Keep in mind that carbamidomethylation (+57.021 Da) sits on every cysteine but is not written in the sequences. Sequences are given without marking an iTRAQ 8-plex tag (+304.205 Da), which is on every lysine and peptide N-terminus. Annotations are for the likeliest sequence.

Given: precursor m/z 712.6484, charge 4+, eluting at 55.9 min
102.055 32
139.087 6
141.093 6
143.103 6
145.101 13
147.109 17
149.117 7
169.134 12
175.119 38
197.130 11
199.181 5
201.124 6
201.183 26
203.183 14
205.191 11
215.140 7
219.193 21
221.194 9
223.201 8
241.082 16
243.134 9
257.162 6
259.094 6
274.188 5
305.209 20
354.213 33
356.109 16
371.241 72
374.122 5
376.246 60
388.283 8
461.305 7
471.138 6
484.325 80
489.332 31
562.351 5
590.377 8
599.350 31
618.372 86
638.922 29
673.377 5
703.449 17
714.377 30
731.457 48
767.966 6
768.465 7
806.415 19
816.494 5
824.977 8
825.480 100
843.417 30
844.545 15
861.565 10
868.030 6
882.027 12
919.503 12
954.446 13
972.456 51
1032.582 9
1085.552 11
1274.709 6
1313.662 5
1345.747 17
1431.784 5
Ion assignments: 102.06 is immonium E; 169.13 is internal PV-CO; 175.12 is y1; 197.13 is internal PV; 215.14 is internal LE-CO; 241.08 is internal EE-H2O; 243.13 is internal LE; 257.16 is y2-NH3; 259.09 is internal EE; 274.19 is y2; 354.21 is y3-NH3; 371.24 is y3; 376.25 is b1; 484.33 is y4; 489.33 is b2; 562.35 is internal KE; 590.38 is a3; 599.35 is y5; 618.37 is b3; 638.92 is b6²⁺; 703.45 is b7²⁺; 714.38 is y6; 731.46 is b4; 767.97 is b8²⁺; 768.47 is b8²⁺ M+1; 806.42 is internal KEED; 825.48 is b9²⁺; 843.42 is y7; 844.55 is b5; 882.03 is b10²⁺; 954.45 is y8-H2O; 972.46 is y8; 1085.55 is y9; 1313.66 is y11
Assignment: ALELLKEEDLIEEDDIPVR, 99%
Modifications: only the fixed ones
Formula: C112[13C]14H211N29[15N]2O42
Calculated mass: 2846.5738 Da
Share of listed intensity explained: 76%
Cleavages seen: 18 of 18
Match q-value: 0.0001
Protein match: Anaphylatoxin-like domain-containing protein (LOC102170693, A0A452FTD9)

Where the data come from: Species sampled: Capra hircus. Enzymatic digestion was performed using trypsin. Spectra were acquired on Q Exactive HF.